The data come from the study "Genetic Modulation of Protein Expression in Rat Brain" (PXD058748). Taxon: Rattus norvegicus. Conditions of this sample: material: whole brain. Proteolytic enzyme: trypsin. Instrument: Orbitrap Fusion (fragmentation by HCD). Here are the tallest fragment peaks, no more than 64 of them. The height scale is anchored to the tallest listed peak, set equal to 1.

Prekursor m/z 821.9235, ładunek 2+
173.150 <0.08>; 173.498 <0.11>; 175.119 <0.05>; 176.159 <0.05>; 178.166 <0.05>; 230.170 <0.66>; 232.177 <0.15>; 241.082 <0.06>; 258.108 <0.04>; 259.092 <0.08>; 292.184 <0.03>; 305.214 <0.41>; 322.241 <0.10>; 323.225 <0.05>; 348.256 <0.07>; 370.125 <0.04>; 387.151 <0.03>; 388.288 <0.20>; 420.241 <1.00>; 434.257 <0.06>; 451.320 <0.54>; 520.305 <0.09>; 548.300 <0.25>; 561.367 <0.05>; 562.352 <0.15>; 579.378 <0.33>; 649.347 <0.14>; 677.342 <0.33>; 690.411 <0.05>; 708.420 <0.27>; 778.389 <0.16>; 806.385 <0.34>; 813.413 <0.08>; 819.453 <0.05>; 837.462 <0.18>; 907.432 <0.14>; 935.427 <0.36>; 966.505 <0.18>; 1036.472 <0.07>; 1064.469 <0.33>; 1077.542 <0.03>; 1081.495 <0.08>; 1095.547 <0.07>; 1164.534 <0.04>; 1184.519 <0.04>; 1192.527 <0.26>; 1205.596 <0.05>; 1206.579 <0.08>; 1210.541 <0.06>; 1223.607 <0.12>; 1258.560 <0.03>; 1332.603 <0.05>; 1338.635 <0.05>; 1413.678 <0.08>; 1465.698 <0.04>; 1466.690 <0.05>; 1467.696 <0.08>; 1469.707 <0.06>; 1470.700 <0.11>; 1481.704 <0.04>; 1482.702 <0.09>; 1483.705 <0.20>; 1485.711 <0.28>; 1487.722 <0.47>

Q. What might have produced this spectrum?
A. {"(+304.21)-DQEEEEQK(+304.21)": "99%"}

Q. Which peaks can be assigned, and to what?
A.
  451.320 y1
  579.378 y2
  708.420 y3
  837.462 y4
  966.505 y5
  1095.547 y6
  1223.607 y7
  420.241 b1
  548.300 b2
  677.342 b3
  806.385 b4
  935.427 b5
  1064.469 b6
  1192.527 b7
  561.367 y2-H2O
  562.352 y2-NH3
  690.411 y3-H2O
  819.453 y4-H2O
  1077.542 y6-H2O
  1205.596 y7-H2O
  1206.579 y7-NH3
  520.305 a2
  649.347 a3
  778.389 a4
  907.432 a5
  1036.472 a6
  1164.534 a7
  813.413 parent-NH3++
  241.082 internal EE-H2O
  258.108 internal QE
  259.092 internal EE
  387.151 internal QEE
  305.214 whole tag